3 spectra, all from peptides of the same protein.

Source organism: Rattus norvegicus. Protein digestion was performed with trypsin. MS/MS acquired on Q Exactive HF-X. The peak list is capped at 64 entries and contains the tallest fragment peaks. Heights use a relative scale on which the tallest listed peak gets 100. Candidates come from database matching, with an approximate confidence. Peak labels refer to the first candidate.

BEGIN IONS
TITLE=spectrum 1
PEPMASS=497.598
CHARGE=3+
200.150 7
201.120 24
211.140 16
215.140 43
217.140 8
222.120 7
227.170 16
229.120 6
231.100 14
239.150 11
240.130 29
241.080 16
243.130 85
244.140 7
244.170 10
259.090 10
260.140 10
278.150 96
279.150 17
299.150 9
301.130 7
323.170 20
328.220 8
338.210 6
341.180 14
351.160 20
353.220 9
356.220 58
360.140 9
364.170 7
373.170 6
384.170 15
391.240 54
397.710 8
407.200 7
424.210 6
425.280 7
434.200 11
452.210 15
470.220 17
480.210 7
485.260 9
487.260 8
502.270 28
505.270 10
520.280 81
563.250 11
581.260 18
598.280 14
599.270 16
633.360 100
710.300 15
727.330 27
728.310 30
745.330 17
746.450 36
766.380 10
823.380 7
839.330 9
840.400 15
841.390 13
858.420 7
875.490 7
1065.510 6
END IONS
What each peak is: b2-H2O (239.150); b2-NH3 (240.130); internal EE-H2O (241.080); internal EE (259.090); y2-H2O (260.140); y2 (278.150); internal ELL-H2O (338.210); b3-NH3 (341.180); internal ELL (356.220); internal TEE (360.140); b6-H2O^2+ (364.170); b6^2+ (373.170); y3 (391.240); b4-NH3 (470.220); internal EELL (485.260); b4 (487.260); y4-H2O (502.270); y4 (520.280); b5-H2O (598.280); b5-NH3 (599.270); y5 (633.360); b6-H2O (727.330); b6-NH3 (728.310); b6 (745.330); y6 (746.450); b7-H2O (840.400); b7-NH3 (841.390); b7 (858.420); y7 (875.490)
Proposed peptide: QKTEEELLEIMK (99%)

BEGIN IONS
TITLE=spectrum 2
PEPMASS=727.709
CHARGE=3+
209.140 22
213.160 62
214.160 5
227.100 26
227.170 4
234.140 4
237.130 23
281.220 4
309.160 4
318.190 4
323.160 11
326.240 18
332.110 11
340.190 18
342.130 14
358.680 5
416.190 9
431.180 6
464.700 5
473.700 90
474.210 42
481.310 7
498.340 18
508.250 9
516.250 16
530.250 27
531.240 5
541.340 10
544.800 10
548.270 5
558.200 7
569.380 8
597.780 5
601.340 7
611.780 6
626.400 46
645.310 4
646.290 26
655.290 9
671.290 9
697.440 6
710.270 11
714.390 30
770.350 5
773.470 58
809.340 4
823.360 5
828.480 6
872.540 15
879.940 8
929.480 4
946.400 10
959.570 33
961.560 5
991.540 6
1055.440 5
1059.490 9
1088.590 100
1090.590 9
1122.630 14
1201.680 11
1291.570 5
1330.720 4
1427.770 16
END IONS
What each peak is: a2 (209.140); b2 (237.130); b3-H2O (318.190); b6^2+ (323.160); b7^2+ (358.680); b8^2+ (416.190); b9-H2O^2+ (464.700); b9^2+ (473.700); y4-NH3 (481.310); y4 (498.340); b5 (508.250); b10^2+ (530.250); y5 (569.380); b11^2+ (611.780); y6 (626.400); b6 (645.310); b12-H2O^2+ (646.290); b12^2+ (655.290); y7 (773.470); y8 (872.540); b9 (946.400); y9 (959.570); b10 (1059.490); y10 (1122.630); b12-H2O (1291.570)
Proposed peptide: HVVGDHADDLYSVFGAPILR (99%)

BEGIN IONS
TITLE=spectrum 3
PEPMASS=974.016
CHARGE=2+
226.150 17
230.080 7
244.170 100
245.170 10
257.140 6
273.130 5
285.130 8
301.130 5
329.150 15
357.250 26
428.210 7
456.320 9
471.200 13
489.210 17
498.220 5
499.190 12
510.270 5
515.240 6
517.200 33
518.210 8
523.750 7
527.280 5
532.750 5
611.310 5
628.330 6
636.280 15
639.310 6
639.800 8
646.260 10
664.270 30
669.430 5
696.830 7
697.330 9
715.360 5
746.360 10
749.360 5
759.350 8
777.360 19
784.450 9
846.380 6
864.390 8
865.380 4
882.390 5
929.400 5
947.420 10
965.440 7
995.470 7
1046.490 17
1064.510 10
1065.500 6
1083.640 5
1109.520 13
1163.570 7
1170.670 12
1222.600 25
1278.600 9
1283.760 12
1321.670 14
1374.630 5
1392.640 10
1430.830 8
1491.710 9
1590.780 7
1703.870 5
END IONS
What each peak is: y2 (244.170); internal YH (301.130); y3 (357.250); y4 (456.320); a4 (489.210); b4-H2O (499.190); b4 (517.200); b9-H2O^2+ (523.750); b9^2+ (532.750); a5 (636.280); b11^2+ (639.800); b5-H2O (646.260); b5 (664.270); y6 (669.430); b12^2+ (696.830); b12^2+ isotope (697.330); b13^2+ (746.360); a6 (749.360); b6-H2O (759.350); b6 (777.360); y7 (784.450); b7-H2O (846.380); b7 (864.390); b8-H2O (947.420); b8 (965.440); b9-H2O (1046.490); b9 (1064.510); y10 (1083.640); b10 (1163.570); y11 (1170.670); b11 (1278.600); y12 (1283.760); b12-H2O (1374.630); b12 (1392.640); y13 (1430.830); b13 (1491.710); b14 (1590.780); b15 (1703.870)
Proposed peptide: ESYHFLSTVVDNVVLPK (99%)

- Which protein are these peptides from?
  Liver carboxylesterase 1F (Ces1f, Q64573).

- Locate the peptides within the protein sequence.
  QKTEEELLEIMK (287-298), ESYHFLSTVVDNVVLPK (313-329), HVVGDHADDLYSVFGAPILR (461-480).

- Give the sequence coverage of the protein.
  The peptides include 49 of the 561 residues of the protein (9%).